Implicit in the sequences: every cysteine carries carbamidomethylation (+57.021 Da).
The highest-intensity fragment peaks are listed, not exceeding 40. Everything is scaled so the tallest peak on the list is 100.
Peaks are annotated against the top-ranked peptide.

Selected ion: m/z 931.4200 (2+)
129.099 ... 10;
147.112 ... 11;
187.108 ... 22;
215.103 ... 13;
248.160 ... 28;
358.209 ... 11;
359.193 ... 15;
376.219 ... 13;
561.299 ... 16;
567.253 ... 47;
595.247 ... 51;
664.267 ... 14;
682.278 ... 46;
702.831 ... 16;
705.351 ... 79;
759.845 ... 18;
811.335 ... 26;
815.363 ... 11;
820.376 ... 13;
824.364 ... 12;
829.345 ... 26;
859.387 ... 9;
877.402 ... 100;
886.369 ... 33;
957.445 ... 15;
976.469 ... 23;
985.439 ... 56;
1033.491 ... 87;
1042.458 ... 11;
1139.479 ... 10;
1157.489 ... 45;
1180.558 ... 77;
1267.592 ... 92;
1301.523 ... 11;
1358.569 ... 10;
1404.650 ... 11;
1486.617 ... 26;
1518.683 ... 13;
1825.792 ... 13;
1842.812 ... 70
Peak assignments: 147.112: y1, 187.108: a2, 215.103: b2, 248.160: y2, 358.209: y3-H2O, 359.193: y3-NH3, 376.219: y3, 561.299: y5, 567.253: a6, 595.247: b6, 664.267: b7-H2O, 682.278: b7, 702.831: y14^2, 705.351: y7, 759.845: y16^2, 811.335: b8-H2O, 815.363: y17-H2O^2, 820.376: y8, 824.364: y17^2, 829.345: b8, 859.387: y9-H2O, 877.402: y9, 886.369: b9, 957.445: a10, 976.469: y10, 985.439: b10, 1033.491: y11, 1042.458: b11, 1139.479: b12-H2O, 1157.489: b12, 1180.558: y12, 1267.592: y13, 1358.569: b15, 1404.650: y14, 1486.617: b16, 1518.683: y16
Sequence: DVEGGHSFGVGDGSGQQTK
Estimated probability: 99%
Alternatives: n/a
Modified residues: none
Monoisotopic mass: 1860.8238 Da
Precursor mass error: +0.9 ppm
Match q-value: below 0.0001
Source protein: Uncharacterized protein (SMACR_00133, A0A8S8ZNK7)
Residues: 167-185
Residues whose order the peaks leave open: D1-V2, G13-S14

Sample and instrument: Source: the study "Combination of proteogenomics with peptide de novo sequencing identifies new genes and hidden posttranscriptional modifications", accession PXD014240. The sample under study is from Sordaria macrospora. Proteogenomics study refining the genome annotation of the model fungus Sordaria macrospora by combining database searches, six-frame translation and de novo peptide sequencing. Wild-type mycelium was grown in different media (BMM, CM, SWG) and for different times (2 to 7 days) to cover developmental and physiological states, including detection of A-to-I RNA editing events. Recorded for this sample: strain: R19027 (wild type); genotype: wild type; genome: PRJNA391581; material: mycelium; time: 7 days; medium: BMM liquid medium; method: trypsin digestion, pH 8. Protease: trypsin.